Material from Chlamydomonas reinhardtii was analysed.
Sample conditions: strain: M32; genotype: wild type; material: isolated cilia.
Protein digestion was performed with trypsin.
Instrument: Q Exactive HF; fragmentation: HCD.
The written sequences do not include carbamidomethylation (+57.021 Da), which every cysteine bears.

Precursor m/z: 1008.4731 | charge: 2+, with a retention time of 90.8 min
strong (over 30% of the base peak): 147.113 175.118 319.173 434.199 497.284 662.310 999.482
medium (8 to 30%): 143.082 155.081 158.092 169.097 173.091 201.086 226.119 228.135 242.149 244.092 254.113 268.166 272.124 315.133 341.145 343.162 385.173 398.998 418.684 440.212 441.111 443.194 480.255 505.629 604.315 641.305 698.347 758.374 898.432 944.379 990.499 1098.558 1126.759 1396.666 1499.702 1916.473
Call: EAAASSGNTEVTHVLDDGSR (prob. 99%)
Mods: none; Molecular formula: C80H130N26O35; Error: +6.2 ppm; Matched intensity: 51%; Source protein: ABC transporter domain-containing protein (CHLRE_14g613950v5, A0A2K3CXF3); Residues: 874-893; Taxon: Chlamydomonas reinhardtii; Neutral mass: 2014.932 Da; Termini: one end was not made by the enzyme
Fragment annotation: y1+ at 175.12 | y3+ at 319.17 | y4+ at 434.20 | y6+ at 662.31 | y8+ at 898.43 | y9+ at 999.48 | y10+ at 1098.56 | y14+ at 1499.70 | b2+ at 201.09 | b3+ at 272.12 | b4+ at 343.16 | y1-NH3+ at 158.09 | b3-H2O+ at 254.11 | a2+ at 173.09 | AA internal at 143.08